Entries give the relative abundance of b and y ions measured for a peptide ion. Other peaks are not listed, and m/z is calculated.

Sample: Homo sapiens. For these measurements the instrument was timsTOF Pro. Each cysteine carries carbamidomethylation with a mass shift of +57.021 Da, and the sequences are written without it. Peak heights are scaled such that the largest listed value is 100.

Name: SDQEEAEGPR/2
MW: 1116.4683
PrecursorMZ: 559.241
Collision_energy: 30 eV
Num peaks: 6
329.193 43 y(3)
458.236 100 y(4)
529.273 69 y(5)
658.315 82 y(6)
787.358 41 y(7)
915.417 55 y(8)

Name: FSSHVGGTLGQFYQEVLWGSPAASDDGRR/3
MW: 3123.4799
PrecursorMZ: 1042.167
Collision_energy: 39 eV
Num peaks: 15
459.199 56 b(4)
472.731 71 y(9)^2
503.268 99 y(4)
558.267 46 b(5)
615.289 64 b(6)
705.327 58 y(6)
743.873 26 y(14)^2
755.360 45 b(14)^2
943.463 49 b(10)
1027.490 49 y(18)^2
1120.030 100 y(20)^2
1255.607 96 y(23)^2
1274.587 45 y(12)
1284.117 67 y(24)^2
1509.712 63 b(14)

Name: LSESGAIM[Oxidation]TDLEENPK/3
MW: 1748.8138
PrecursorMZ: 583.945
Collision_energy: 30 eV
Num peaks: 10
417.198 100 b(4)
545.257 47 b(6)
546.747 94 y(9)^2
603.290 71 y(10)^2
667.319 67 y(12)^2
775.356 74 y(14)^2
906.424 45 b(9)
1092.488 43 y(9)
1134.535 43 b(11)
1205.572 76 y(10)

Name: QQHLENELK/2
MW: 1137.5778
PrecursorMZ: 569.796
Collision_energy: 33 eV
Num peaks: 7
260.197 100 y(2)
394.183 63 b(3)
503.282 69 y(4)
632.325 57 y(5)
745.409 68 y(6)
750.353 75 b(6)
882.468 39 y(7)

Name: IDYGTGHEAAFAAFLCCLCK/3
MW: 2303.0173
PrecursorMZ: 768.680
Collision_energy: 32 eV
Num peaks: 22
307.143 50 y(2)
427.190 83 y(6)^2
500.724 88 y(7)^2
508.228 100 b(10)^2
580.258 64 y(4)
581.762 56 b(11)^2
617.280 75 b(12)^2
645.296 69 y(10)^2
652.799 58 b(13)^2
740.289 66 y(5)
853.373 70 y(6)
873.374 55 b(8)
956.929 58 y(17)^2
1000.441 37 y(7)
1015.448 47 b(10)
1038.460 55 y(18)^2
1071.478 48 y(8)
1095.974 81 y(19)^2
1142.516 42 y(9)
1162.516 43 b(11)
1233.553 29 b(12)
1289.584 47 y(10)

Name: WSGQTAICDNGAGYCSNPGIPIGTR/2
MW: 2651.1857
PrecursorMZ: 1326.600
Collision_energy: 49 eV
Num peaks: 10
333.188 59 y(3)
459.199 50 b(4)
543.325 51 y(5)
631.283 48 b(6)
713.430 100 y(7)
744.367 75 b(7)
810.483 38 y(8)
904.398 34 b(8)
924.526 9 y(9)
1011.558 17 y(10)

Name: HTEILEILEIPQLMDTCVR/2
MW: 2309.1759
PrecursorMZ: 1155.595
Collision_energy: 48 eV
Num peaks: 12
481.241 81 b(4)
594.325 92 b(5)
723.367 89 b(6)
781.333 62 y(6)
836.451 94 b(7)
949.535 49 b(8)
1022.476 100 y(8)
1078.578 79 b(9)
1119.529 59 y(9)
1191.662 69 b(10)
1232.613 67 y(10)
1529.857 65 b(13)

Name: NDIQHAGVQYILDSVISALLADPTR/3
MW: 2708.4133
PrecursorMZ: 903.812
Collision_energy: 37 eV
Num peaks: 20
373.219 32 y(3)
488.246 68 y(4)
559.283 96 y(5)
620.309 82 b(11)^2
672.367 43 y(6)
679.316 36 b(6)
734.365 100 b(13)^2
785.452 30 y(7)
856.489 70 y(8)
927.473 92 b(17)^2
943.521 47 y(9)
963.464 27 b(9)
1019.534 31 b(19)^2
1056.605 45 y(10)
1126.528 68 b(10)
1155.673 38 y(11)
1239.612 56 b(11)
1242.705 64 y(12)
1352.696 56 b(12)
1470.816 33 y(14)

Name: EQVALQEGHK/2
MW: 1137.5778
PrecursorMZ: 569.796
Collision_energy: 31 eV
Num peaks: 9
258.108 85 b(2)
341.193 98 y(3)
470.236 49 y(4)
598.294 79 y(5)
669.357 96 b(6)
711.378 100 y(6)
782.416 11 y(7)
881.484 95 y(8)
1009.543 48 y(9)